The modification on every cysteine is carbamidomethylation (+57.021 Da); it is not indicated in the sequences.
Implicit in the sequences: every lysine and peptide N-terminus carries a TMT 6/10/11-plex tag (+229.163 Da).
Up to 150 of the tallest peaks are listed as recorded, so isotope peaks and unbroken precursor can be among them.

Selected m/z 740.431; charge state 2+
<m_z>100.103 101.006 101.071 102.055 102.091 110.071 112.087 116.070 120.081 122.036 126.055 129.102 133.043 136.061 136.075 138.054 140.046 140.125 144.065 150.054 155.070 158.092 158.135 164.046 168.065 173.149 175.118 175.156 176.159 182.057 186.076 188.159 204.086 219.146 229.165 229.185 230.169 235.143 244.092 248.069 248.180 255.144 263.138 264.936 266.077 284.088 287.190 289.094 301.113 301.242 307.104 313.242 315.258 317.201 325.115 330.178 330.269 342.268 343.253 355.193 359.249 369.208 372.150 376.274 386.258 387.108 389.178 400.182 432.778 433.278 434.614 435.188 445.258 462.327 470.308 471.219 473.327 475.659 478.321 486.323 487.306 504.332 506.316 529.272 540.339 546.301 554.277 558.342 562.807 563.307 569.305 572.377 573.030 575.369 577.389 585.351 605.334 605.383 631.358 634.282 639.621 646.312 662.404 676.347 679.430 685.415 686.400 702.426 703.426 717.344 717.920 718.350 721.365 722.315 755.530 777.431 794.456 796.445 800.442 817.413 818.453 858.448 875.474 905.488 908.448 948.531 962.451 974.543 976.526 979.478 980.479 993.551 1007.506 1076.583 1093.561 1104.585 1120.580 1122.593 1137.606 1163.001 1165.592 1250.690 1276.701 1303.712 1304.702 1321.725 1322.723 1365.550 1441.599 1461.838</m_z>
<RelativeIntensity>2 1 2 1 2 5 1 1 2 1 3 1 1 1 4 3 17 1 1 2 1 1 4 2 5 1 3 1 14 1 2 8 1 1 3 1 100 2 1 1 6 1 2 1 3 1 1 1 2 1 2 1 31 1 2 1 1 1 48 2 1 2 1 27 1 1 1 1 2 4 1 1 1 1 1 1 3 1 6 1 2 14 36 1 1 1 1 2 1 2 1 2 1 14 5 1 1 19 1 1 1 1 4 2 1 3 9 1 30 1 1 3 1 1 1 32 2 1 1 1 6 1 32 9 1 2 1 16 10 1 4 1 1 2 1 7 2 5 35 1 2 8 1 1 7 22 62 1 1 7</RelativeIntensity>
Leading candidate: IYVGDQAQK
Estimated confidence: 0.99
Elemental formula: C61[13C]8H112N14[15N]2O19 | Backbone bonds with an ion: 8 of 8 | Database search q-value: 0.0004 | Protein match: Importin N-terminal domain-containing protein (NEMVEDRAFT_v1g30364, A7RIM5) | Residues: 553-561 | Taxon: Nematostella vectensis | Precursor neutral mass: 1478.847 Da
Peak identities: 101.071 immonium Q | 136.075 immonium Y | 230.169 intact tag | 235.143 internal YV-CO | 244.092 internal DQ | 263.138 internal YV | 301.113 internal GDQ | 315.258 a1 | 343.253 b1 | 359.249 y1-NH3 | 372.150 internal GDQA | 376.274 y1 | 400.182 internal VGDQ | 435.188 internal YVGD | 478.321 a2 | 486.323 y2-H2O | 487.306 y2-NH3 | 504.332 y2 | 506.316 b2 | 558.342 y3-NH3 | 569.305 y8 2+ | 575.369 y3 | 577.389 a3 | 605.383 b3 | 662.404 b4 | 685.415 y4-H2O | 686.400 y4-NH3 | 703.426 y4 | 777.431 b5 | 800.442 y5-H2O | 818.453 y5 | 858.448 y6-NH3 | 875.474 y6 | 905.488 b6 | 948.531 a7 | 974.543 y7 | 976.526 b7 | 1076.583 a8 | 1104.585 b8 | 1120.580 y8-NH3 | 1137.606 y8

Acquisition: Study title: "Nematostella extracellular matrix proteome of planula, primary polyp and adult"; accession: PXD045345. The material is from Nematostella vectensis. Peptides were generated by digestion with trypsin. The instrument in this experiment was Q Exactive.